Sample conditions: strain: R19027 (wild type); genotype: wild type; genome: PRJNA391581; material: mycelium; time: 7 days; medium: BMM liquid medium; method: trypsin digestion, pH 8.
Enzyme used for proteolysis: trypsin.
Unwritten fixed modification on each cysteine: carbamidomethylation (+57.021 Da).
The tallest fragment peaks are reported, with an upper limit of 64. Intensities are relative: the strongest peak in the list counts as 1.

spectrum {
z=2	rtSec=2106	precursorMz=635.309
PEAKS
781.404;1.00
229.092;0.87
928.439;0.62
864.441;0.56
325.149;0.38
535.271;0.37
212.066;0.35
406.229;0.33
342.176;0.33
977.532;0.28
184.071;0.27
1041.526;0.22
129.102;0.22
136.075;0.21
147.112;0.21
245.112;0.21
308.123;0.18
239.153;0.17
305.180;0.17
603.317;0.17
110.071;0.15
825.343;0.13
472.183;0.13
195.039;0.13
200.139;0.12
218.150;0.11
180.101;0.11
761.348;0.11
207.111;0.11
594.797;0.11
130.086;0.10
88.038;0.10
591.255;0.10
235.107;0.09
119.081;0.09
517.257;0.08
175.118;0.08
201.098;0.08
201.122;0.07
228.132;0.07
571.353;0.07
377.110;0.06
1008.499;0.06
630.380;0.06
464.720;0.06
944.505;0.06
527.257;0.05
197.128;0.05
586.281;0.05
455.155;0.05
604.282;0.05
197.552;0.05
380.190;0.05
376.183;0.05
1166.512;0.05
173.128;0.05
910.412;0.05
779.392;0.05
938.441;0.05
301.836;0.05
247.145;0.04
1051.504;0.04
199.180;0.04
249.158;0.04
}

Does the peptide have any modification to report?
Yes; oxidation on M4.

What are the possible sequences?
{"NNLM[Oxidation]FVETSAK": "99%"}

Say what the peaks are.
129.102 y1-H2O
130.086 y1-NH3
147.112 y1
200.139 y2-H2O
201.098 a2
201.122 y2-NH3
212.066 b2-NH3
218.150 y2
228.132 internal NL
229.092 b2
247.145 internal FV
305.180 y3
325.149 b3-NH3
342.176 b3
376.183 internal FVE
406.229 y4
464.720 y8 2+
472.183 b4-NH3
517.257 y5-H2O
535.271 y5
781.404 y7
864.441 y8-CH4SO
928.439 y8
977.532 y9-CH4SO
1041.526 y9

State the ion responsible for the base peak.
m/z 781.404 is labelled y7, which refers to the last 7 residues (FVETSAK), charge 1+.

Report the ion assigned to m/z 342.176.
The ion at m/z 342.176 is b3, corresponding to the first 3 residues (NNL), charge 1+.